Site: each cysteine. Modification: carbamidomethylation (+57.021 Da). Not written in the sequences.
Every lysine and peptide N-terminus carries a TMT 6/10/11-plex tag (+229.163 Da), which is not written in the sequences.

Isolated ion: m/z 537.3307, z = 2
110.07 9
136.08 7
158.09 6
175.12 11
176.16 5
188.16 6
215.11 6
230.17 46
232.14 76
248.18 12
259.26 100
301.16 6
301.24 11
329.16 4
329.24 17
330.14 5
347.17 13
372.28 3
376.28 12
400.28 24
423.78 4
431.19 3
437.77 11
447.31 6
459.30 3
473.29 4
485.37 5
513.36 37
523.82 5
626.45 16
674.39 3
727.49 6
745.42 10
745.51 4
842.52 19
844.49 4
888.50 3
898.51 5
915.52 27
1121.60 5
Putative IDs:
- VALITDGR - 0.99
Formula: C44[13C]4H85N12[15N]O14 | Calculated mass: 1072.6443 Da | Matched intensity: 58% | Bond coverage: 7 of 7 | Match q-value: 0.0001 | From protein: Dihydroxy-acid dehydratase (ilvD, P51785)
Ion assignments: 175.12 (y1+), 232.14 (y2+), 347.17 (y3+), 674.39 (y6+), 745.42 (y7+), 329.24 (b1+), 400.28 (b2+), 513.36 (b3+), 626.45 (b4+), 727.49 (b5+), 842.52 (b6+), 158.09 (y1-NH3+), 215.11 (y2-NH3+), 329.16 (y3-H2O+), 330.14 (y3-NH3+), 431.19 (y4-NH3+), 301.24 (a1+), 372.28 (a2+), 485.37 (a3+), 230.17 (intact tag)

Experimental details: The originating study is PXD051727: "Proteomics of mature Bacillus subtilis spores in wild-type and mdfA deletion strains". The specimen is from Bacillus subtilis PY79. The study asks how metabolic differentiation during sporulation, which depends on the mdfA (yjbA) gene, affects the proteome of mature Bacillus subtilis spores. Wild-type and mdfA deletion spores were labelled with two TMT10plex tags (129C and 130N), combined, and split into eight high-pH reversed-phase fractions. Recorded for this sample: strain: PY79; material: mature spores; extract: high pH reversed-phase peptide fraction; fraction: 4. Digestion of the proteins employed trypsin. Instrument: Orbitrap Fusion.